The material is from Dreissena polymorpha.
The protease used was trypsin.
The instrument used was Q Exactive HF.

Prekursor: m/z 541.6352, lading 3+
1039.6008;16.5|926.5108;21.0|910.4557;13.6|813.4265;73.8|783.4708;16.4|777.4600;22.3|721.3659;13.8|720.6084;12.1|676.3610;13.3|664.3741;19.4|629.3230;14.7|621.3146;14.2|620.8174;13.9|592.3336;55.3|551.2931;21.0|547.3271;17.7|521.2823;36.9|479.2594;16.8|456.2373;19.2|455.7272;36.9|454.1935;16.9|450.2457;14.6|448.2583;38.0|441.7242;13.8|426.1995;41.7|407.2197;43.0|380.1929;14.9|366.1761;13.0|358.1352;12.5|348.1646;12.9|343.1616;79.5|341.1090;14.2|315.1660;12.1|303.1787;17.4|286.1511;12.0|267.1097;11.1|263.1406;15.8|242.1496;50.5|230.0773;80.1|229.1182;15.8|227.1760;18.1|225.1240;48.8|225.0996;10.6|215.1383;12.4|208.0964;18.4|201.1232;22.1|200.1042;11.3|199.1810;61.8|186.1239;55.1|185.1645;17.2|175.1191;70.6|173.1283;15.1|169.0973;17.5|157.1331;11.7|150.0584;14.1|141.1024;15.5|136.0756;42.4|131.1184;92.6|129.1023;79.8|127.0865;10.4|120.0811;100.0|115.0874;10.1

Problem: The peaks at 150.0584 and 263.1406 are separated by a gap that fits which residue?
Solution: Spacing 113.0822 -> leucine or isoleucine (L/I), residue mass 113.0841.

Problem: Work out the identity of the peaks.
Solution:
mz,ion
150.0584,y1 +M
263.1406,y2 +L
448.2583,y3 +K[Carbamidomethyl]
547.3271,y4 +V
813.4265,y6 +HE
407.2197,y6 2+
926.5108,y7 +I
1039.6008,y8 +L
242.1496,b2 +IQ
225.1240,b2-NH3
454.1935,b4-NH3
343.1616,internal NDI
348.1646,internal HEV-H2O
358.1352,internal QND
366.1761,internal HEV
380.1929,internal IHE
479.2594,internal IHEV
551.2931,internal HEVK[Carbamidomethyl]

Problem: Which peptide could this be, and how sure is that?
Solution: IQNDILIHEVK[Carbamidomethyl]LM (90%)

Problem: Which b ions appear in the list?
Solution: b2.

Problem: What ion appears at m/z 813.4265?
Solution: What appears at m/z 813.4265 is y6, namely the last 6 residues (HEVKLM), charge 1+.